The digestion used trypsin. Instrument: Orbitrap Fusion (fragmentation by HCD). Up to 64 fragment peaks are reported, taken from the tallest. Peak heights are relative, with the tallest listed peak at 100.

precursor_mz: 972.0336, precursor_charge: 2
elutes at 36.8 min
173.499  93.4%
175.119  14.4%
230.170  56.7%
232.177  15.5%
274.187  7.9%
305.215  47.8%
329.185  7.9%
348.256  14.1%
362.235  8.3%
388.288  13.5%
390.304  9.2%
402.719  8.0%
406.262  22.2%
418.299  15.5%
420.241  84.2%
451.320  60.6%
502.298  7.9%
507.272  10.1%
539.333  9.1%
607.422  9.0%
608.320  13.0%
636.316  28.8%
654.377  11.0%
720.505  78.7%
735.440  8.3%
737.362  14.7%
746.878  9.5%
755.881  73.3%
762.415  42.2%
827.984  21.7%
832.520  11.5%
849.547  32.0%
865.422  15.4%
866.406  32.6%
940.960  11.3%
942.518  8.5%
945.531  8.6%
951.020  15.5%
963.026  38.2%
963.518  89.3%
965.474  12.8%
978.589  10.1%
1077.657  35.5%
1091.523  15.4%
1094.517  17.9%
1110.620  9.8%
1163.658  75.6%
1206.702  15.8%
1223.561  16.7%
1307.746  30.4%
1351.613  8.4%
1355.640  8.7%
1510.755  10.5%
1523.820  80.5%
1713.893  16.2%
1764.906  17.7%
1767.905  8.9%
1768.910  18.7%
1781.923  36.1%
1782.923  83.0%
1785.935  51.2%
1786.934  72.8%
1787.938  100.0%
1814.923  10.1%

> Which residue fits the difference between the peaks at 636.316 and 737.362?
Difference 101.046, in line with threonine (T) (residue mass 101.048).

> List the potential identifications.
[+304.2071]-DSETEVEELRK[+304.2071]
Conf.: near certain

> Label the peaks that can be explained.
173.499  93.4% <none>
175.119  14.4% <none>
230.170  56.7% <none>
232.177  15.5% <none>
274.187  7.9% <none>
305.215  47.8% <intact tag>
329.185  7.9% <none>
348.256  14.1% <none>
362.235  8.3% <none>
388.288  13.5% <none>
390.304  9.2% <none>
402.719  8.0% <none>
406.262  22.2% <none>
418.299  15.5% <none>
420.241  84.2% <b1>
451.320  60.6% <y1>
502.298  7.9% <none>
507.272  10.1% <b2>
539.333  9.1% <y6^2>
607.422  9.0% <y2>
608.320  13.0% <a3>
636.316  28.8% <b3>
654.377  11.0% <y8^2>
720.505  78.7% <y3>
735.440  8.3% <none>
737.362  14.7% <b4>
746.878  9.5% <b10^2>
755.881  73.3% <none>
762.415  42.2% <y10^2>
827.984  21.7% <none>
832.520  11.5% <y4-NH3>
849.547  32.0% <y4>
865.422  15.4% <none>
866.406  32.6% <b5>
940.960  11.3% <none>
942.518  8.5% <none>
945.531  8.6% <none>
951.020  15.5% <none>
963.026  38.2% <precursor-H2O^2>
963.518  89.3% <precursor-NH3^2>
965.474  12.8% <b6>
978.589  10.1% <y5>
1077.657  35.5% <y6>
1091.523  15.4% <none>
1094.517  17.9% <b7>
1110.620  9.8% <none>
1163.658  75.6% <none>
1206.702  15.8% <y7>
1223.561  16.7% <b8>
1307.746  30.4% <y8>
1351.613  8.4% <none>
1355.640  8.7% <none>
1510.755  10.5% <none>
1523.820  80.5% <y10>
1713.893  16.2% <none>
1764.906  17.7% <none>
1767.905  8.9% <none>
1768.910  18.7% <none>
1781.923  36.1% <none>
1782.923  83.0% <none>
1785.935  51.2% <none>
1786.934  72.8% <none>
1787.938  100.0% <none>
1814.923  10.1% <none>

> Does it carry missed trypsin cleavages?
1 left uncut: after R10.

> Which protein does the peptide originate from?
Oxidation resistance protein 1 (Oxr1, Q4V8B0), residues 487 to 497.

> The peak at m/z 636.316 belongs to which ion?
The signal at m/z 636.316 corresponds to b3, namely the first 3 residues (DSE), charge 1+.

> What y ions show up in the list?
y1, y2, y3, y4, y5, y6, y7, y8 and y10.